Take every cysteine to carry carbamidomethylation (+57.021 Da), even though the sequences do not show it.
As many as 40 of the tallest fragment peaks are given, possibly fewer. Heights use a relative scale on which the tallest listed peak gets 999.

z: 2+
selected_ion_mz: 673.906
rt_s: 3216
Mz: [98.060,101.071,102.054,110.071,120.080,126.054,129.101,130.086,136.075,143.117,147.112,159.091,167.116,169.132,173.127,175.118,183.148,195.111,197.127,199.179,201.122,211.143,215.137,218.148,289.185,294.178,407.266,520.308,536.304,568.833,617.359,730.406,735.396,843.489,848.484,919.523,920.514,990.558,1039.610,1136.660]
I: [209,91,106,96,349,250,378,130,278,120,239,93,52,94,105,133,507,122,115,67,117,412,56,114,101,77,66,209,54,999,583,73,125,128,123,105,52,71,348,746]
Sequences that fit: {"IPPPVLEQALAAK": "99%"}
PTMs: none | Molecular formula: C63H107N15O17 | Calculated mass: 1345.7969 Da | Intensity explained: 72% | Bond coverage: 8 of 12 | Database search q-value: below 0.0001 | Protein match: peptidylprolyl isomerase (PHATRDRAFT_bd1648, B7S404) | Position in protein: 97-109 | Species: Phaeodactylum tricornutum | Neutral mass: 1345.797 Da
What each peak is: 568.833: y11++, 1136.660: y11, 617.359: y12++, 183.148: a2, 211.143: b2, 129.101: y1-H2O, 1039.610: y10, 147.112: y1, 520.308: y10++, 130.086: y1-NH3, 843.489: y8, 195.111: int(PP), 201.122: y2-NH3, 197.127: int(PV), 218.148: y2, 102.054: imm E, 289.185: y3, 169.132: int(PV-CO), 101.071: imm Q, 294.178: int(PPV), 730.406: y7, 407.266: int(PPVL), 536.304: int(PPVLE), 167.116: int(PP-CO)

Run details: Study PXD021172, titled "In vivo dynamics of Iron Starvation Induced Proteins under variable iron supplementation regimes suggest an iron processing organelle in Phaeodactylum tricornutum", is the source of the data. Species: Phaeodactylum tricornutum. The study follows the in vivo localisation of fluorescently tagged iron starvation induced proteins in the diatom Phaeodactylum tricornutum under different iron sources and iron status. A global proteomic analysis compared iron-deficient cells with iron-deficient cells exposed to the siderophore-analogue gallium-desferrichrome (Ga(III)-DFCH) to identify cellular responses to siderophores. Experimental condition: material: cells. Digestion of the proteins employed trypsin. Recorded on Q Exactive Plus.